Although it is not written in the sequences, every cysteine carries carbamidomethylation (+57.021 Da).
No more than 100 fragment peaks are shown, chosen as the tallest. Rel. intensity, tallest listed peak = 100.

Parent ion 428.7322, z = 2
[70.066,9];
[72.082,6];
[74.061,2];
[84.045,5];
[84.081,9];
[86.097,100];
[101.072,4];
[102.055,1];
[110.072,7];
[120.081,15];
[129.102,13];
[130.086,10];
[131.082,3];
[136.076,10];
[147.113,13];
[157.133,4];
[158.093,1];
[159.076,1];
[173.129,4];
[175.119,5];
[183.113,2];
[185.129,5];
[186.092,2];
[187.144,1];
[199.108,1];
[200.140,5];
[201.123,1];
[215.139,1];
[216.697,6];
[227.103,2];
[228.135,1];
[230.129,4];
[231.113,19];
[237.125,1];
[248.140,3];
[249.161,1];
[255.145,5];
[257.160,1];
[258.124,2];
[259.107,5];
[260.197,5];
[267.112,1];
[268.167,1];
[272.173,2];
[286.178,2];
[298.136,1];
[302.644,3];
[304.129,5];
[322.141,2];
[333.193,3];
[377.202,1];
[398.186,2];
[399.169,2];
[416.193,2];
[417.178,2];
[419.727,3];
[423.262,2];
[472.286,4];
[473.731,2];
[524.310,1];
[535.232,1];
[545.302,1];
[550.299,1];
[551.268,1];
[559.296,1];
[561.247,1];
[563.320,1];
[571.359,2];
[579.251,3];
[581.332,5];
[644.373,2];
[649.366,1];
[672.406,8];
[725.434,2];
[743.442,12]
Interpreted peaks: 86.10 [imm. L/I]; 120.08 [imm. F]; 129.10 [y(1)-H2O]; 147.11 [y(1)]; 130.09 [y(1)-NH3]; 136.08 [imm. Y]; 84.08 [imm. K-NH3]; 84.05 [imm. Q-NH3]; 581.33 [y(5)]; 304.13 [internal-GTY-H2O]; 260.20 [y(2)]; 259.11 [b(2)-NH3]; 101.07 [a(1)]; 131.08 [internal-GT-CO]; 419.73 [precursor-H2O 2+]; 248.14 [a(2)]; 322.14 [internal-GTY]; 423.26 [y(3)]; 74.06 [imm. T]; 258.12 [b(2)-H2O]; 416.19 [b(4)-H2O]; 417.18 [b(4)-NH3]; 563.32 [y(5)-H2O]; 159.08 [internal-GT]; 524.31 [y(4)]
Interpretation: QFGTYLK
Match probability: 99%
PTMs: none
Elemental formula: C41H61N9O11
Monoisotopic mass: 855.4491 Da
Error: +0.9 ppm
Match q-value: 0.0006
Protein: Large ribosomal subunit protein uL18 (EmuJ_000217700, A0A087W1E5)
Location: 221-227

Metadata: Species sampled: Echinococcus multilocularis. Sample details: material: metacestode vesicle tissue; method: nanoLC C18, Q Exactive, data-dependent label-free. The protein sample was treated with trypsin for digestion. Fragmentation type: HCD.